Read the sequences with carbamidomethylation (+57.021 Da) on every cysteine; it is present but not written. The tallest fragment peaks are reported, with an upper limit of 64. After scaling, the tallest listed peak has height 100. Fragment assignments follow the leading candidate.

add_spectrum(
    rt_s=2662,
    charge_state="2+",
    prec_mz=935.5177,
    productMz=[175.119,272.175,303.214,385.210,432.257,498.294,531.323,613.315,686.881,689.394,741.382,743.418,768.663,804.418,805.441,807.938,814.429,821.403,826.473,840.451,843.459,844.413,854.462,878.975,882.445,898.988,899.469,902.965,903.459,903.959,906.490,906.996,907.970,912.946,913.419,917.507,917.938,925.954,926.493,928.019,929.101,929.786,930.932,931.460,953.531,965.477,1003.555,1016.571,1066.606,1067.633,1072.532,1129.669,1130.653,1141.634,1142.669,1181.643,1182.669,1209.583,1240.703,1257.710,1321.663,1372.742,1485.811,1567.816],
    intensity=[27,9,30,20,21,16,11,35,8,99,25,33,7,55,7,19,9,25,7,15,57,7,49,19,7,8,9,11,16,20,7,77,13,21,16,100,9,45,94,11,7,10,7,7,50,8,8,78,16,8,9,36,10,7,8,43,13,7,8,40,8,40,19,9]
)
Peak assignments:
| m/z | ion |
|---|---|
| 175.119 | y1 |
| 303.214 | y2 |
| 432.257 | y3 |
| 531.323 | y4 |
| 689.394 | y6 |
| 804.418 | y7 |
| 917.507 | y8 |
| 1016.571 | y9 |
| 1129.669 | y10 |
| 1257.710 | y11 |
| 1372.742 | y12 |
| 686.881 | y12 2+ |
| 1485.811 | y13 |
| 743.418 | y13 2+ |
| 807.938 | y14 2+ |
| 843.459 | y15 2+ |
| 878.975 | y16 2+ |
| 385.210 | b4 |
| 498.294 | b5 |
| 613.315 | b6 |
| 741.382 | b7 |
| 854.462 | b8 |
| 953.531 | b9 |
| 1066.606 | b10 |
| 1181.643 | b11 |
| 1567.816 | b15 |
| 1240.703 | y11-NH3 |
| 826.473 | a8 |
Ranked matches:
* LAAELDQLVIDSAVEKR | confident
Monoisotopic mass: 1869.0207 Da
Precursor error: +0.1 ppm
Intensity explained: 63%
Bonds covered: 15 of 16
Measured neutral mass: 1869.021 Da
Residues the ladder does not order: S12-A13

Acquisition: Sample details: run type: standard. Fragmentation | HCD. The peptides are synthetic standards.